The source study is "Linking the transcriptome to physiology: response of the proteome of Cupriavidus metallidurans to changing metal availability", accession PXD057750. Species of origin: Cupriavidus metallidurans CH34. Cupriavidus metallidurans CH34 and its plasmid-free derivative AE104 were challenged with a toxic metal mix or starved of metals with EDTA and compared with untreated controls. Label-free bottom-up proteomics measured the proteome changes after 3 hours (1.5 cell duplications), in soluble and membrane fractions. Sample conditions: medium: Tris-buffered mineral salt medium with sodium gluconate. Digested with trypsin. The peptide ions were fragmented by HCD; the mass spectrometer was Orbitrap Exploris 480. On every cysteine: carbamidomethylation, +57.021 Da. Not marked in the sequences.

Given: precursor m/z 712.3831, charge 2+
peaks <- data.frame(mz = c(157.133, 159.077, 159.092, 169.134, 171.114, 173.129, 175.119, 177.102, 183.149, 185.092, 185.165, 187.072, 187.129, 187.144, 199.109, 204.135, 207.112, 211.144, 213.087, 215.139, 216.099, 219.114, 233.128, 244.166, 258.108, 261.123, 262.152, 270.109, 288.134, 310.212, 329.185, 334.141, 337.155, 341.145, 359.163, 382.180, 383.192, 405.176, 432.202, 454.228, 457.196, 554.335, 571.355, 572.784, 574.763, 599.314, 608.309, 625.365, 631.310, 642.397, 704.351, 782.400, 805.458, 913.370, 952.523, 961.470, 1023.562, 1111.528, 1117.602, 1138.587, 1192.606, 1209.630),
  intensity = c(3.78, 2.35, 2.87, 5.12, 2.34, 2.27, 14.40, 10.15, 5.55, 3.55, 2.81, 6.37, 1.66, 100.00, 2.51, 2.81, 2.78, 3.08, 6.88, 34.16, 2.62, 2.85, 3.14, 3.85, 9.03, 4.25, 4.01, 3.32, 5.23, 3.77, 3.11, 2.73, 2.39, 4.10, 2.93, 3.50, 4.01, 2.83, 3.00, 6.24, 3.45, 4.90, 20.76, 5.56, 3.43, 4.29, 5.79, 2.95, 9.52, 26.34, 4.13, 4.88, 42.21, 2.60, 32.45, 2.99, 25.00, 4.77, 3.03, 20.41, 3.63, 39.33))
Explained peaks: internal AD-28 at 159.077, y1 at 175.119, internal PI-28 at 183.149, internal AD at 187.072, a2 at 187.144, internal PI at 211.144, b2 at 215.139, internal AF at 219.114, internal ADA at 258.108, y2 at 262.152, internal PIV at 310.212, internal DAF at 334.141, b4-18 at 383.192, internal ADAF at 405.176, b5-18 at 454.228, y5-17 at 554.335, y5 at 571.355, y6-17 at 625.365, y6 at 642.397, y7 at 805.458, y8 at 952.523, y9 at 1023.562, y10 at 1138.587, y11-17 at 1192.606, y11 at 1209.630
Candidates:
- TIADAFYAPIVSR (near certain)
Formula: C66H102N16O19; Precursor error: +0.7 ppm; Share of listed intensity explained: 74%; Bond coverage: 9 of 12; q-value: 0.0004; Taxon: Cupriavidus metallidurans; Neutral mass: 1422.752 Da; Order not fixed by the main ion series: T1-I2, P9-V11